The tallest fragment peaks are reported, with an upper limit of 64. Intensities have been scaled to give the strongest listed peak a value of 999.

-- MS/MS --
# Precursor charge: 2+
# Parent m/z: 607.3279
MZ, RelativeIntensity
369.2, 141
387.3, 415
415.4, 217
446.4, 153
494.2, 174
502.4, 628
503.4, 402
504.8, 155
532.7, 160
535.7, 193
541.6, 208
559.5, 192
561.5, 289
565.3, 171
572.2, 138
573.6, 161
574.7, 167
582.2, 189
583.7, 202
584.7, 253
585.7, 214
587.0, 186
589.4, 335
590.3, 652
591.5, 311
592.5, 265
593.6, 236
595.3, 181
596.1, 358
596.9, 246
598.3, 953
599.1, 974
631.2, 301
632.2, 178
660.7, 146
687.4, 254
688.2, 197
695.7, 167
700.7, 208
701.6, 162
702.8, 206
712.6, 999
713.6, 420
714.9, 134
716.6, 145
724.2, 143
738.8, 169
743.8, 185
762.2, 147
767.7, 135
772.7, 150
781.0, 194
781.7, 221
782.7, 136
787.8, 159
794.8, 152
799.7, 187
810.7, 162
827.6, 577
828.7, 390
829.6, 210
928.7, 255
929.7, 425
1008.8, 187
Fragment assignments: 387.3 [b4] | 415.4 [y3] | 502.4 [y4] | 598.3 [p-H2O^2] | 712.6 [b7] | 713.6 [b7 iso1] | 781.7 [b8-H2O] | 782.7 [b8-H2O iso1] | 799.7 [b8] | 827.6 [y7] | 828.7 [y7 iso1] | 928.7 [y8]
Proposed peptides:
1. SVVTPVESPWL (95%)
PTMs: none | Mass error: +1.8 ppm | Stretches of unproven order: S1-V3, P5-E7, P9-L11

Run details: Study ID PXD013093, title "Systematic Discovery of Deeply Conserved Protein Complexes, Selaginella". Organism(s): Selaginella moellendorffii. Experimental condition: run type: fraction series; material: green tissue; extract: native protein extract, size exclusion chromatography; fraction: SEC fraction 20. Digestion was done with trypsin. The instrument was Orbitrap Fusion Lumos. MS2 resolution: low (0.5 m/z tolerance).